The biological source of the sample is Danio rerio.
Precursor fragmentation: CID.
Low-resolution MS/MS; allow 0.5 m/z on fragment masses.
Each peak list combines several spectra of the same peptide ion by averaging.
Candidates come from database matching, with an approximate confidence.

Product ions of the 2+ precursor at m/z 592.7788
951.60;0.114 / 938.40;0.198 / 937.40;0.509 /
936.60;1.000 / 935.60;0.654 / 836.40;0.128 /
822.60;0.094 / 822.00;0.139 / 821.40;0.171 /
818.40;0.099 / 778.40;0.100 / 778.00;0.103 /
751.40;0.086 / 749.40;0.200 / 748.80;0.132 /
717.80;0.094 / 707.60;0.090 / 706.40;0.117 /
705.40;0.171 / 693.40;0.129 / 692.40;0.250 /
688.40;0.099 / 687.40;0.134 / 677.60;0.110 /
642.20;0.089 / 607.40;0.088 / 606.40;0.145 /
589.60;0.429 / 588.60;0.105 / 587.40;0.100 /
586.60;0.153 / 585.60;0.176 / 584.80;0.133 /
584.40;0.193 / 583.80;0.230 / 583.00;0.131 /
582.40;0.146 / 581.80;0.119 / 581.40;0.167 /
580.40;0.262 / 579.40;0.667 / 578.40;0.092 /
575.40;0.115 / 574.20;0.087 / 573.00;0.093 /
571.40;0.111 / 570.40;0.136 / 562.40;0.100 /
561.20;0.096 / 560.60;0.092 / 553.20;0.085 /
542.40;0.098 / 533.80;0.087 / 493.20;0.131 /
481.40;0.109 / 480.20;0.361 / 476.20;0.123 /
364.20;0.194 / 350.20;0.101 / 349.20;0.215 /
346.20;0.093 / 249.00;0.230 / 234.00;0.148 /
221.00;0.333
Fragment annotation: 349.20: y3 +DSK, 480.20: y4 +M, 579.40: y5 +V, 692.40: y6 +I, 821.40: y7 +E, 936.60: y8 +D, 542.40: y9²⁺ +F, 364.20: b3 +TFD, 493.20: b4 +E, 606.40: b5 +I, 705.40: b6 +V, 836.40: b7 +M, 346.20: b3-H2O, 687.40: b6-H2O, 818.40: b7-H2O, 583.80: parent-H2O²⁺, 481.40: y4 M+1, 580.40: y5 M+1, 693.40: y6 M+1, 937.40: y8 M+1
Match: TFDEIVMDSK (secure, 99%)
Chemical formula: C51H81N11O19S; Explained intensity: 44%; Bond coverage: 7 of 9; Order taken from the database: D8-K10